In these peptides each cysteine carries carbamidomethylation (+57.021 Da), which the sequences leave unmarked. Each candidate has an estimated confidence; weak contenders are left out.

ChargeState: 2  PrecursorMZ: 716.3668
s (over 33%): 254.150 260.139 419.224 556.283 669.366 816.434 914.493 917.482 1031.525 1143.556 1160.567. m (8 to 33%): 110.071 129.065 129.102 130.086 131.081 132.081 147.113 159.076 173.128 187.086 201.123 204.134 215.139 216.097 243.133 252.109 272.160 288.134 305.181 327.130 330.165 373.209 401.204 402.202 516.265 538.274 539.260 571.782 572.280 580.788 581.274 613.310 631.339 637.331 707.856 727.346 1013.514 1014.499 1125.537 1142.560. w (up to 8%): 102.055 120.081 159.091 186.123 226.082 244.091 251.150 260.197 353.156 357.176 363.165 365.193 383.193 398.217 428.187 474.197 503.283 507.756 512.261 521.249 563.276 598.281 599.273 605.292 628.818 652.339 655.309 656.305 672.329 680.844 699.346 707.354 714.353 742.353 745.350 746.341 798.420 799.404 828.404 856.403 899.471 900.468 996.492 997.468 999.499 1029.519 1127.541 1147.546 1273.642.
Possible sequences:
- ASLENTFIHNTGK	0.99
Formula: C62H98N18O21; Precursor mass error: +2.6 ppm; Matched intensity: 73%; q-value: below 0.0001; Protein: Receptor-type tyrosine-protein phosphatase zeta (Ptprz1, B9EKR1); Protein positions: 88-100; Protein's organism: Mus musculus; Measured neutral mass: 1430.719 Da; Residues whose order the peaks leave open: none
What each peak is:
556.283,y5
254.150,b3-H2O
1031.525,y9
816.434,y7
419.224,y4
669.366,y6
1160.567,y10
917.482,y8
243.133,internal-LE
1014.499,y9-NH3
204.134,y2
173.128,internal-SL-CO
159.076,b2
305.181,y3
252.109,internal-HN
129.102,y1-H2O
201.123,internal-SL
215.139,internal-LE-CO
147.113,y1
1142.560,y10-H2O
401.204,b4
572.280,y10-NH3(2+)
110.071,immonium H
539.260,y5-NH3
571.782,y10-H2O(2+)
637.331,y11(2+)
216.097,internal-NT
538.274,y5-H2O
272.160,b3
131.081,a2
130.086,y1-NH3
707.856,precursor-NH3(2+)
330.165,internal-SLE
580.788,y10(2+)
516.265,y9(2+)
373.209,a4
102.055,immonium E
1127.541,b10
357.176,internal-LEN
226.082,internal-EN-H2O
680.844,y12(2+)
244.091,internal-EN
120.081,immonium F
398.217,internal-FIH
507.756,y9-NH3(2+)
652.339,y6-NH3
799.404,y7-NH3
628.818,y11-NH3(2+)
1273.642,y11
363.165,internal-NTF
899.471,y8-H2O
353.156,internal-HNT
798.420,y7-H2O
186.123,y2-H2O
365.193,internal-IHN
672.329,y12-NH3(2+)
746.341,b7-NH3
512.261,internal-FIHN
707.354,precursor-H2O(2+)
251.150,internal-IH
598.281,b6-H2O
383.193,b4-H2O
745.350,b7-H2O

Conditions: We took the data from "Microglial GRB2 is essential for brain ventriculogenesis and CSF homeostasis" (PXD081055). Organism of origin: Mus musculus. The sample: material: whole brain; genotype: microglia-specific Grb2 knockout (Cx3cr1-Cre Grb2 fl/fl); health: hydrocephalus. The protease used was trypsin. Spectra were acquired by HCD fragmentation; the instrument was Q Exactive Plus.